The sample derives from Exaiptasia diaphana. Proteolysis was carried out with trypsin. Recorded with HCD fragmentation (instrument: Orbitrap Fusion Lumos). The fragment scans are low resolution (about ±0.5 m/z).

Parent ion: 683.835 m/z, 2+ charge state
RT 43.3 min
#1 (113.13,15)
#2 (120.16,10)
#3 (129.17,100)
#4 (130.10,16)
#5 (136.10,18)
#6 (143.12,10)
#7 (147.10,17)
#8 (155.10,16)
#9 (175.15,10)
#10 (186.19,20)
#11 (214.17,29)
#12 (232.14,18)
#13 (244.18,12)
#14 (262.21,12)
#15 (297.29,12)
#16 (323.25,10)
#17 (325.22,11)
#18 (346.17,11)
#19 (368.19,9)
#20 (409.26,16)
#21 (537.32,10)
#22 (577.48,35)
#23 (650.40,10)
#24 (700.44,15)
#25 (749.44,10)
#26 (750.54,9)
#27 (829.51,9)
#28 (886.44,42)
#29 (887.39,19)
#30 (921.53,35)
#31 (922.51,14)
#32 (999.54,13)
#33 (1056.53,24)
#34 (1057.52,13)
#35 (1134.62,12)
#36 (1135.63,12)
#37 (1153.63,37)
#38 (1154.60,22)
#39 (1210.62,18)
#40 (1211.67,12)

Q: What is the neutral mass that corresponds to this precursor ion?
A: 1365.655 Da, where the mass equals 2 times (m/z − 1.00728).

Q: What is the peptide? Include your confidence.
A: (cam)-VGPGLGEYQFDK [0.85]

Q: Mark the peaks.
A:
  120.16 immonium F
  129.17 a1
  136.10 immonium Y
  147.10 y1
  186.19 a2
  214.17 b2
  244.18 y2-H2O
  262.21 y2
  368.19 b4
  409.26 y3
  537.32 y4
  577.48 y10++
  700.44 y5
  829.51 y6
  886.44 y7
  887.39 y7 13C
  999.54 y8
  1056.53 y9
  1057.52 y9 13C
  1153.63 y10
  1154.60 y10 13C
  1210.62 y11
  1211.67 y11 13C

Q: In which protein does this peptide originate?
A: Ferritin (A0A913XC47), residues 154 to 165.

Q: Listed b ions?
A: b2 and b4.